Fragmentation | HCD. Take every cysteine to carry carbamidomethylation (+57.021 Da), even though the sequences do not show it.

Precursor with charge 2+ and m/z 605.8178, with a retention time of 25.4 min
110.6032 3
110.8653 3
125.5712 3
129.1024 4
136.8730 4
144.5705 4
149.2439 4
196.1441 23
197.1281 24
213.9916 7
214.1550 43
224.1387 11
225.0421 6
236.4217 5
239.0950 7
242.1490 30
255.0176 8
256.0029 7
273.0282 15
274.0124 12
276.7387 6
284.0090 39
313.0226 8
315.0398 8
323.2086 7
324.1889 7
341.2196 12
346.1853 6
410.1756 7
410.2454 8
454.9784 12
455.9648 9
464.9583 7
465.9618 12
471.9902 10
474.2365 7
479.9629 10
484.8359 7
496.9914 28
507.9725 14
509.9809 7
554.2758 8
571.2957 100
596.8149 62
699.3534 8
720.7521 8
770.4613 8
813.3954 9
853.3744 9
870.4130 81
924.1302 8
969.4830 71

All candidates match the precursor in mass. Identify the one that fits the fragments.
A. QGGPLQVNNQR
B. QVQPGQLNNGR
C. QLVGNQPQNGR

Answer: C
The counts of b and y ions that match are 0 for A, 1 for B and 9 for C.

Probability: 99%
Annotated peaks:
mz,ion
214.1550,a2
224.1387,b2-H2O
242.1490,b2
323.2086,b3-H2O
324.1889,b3-NH3
341.2196,b3
346.1853,y3
474.2365,y4
554.2758,y5-NH3
571.2957,y5
596.8149,precursor-H2O++
699.3534,y6
813.3954,y7
870.4130,y8
969.4830,y9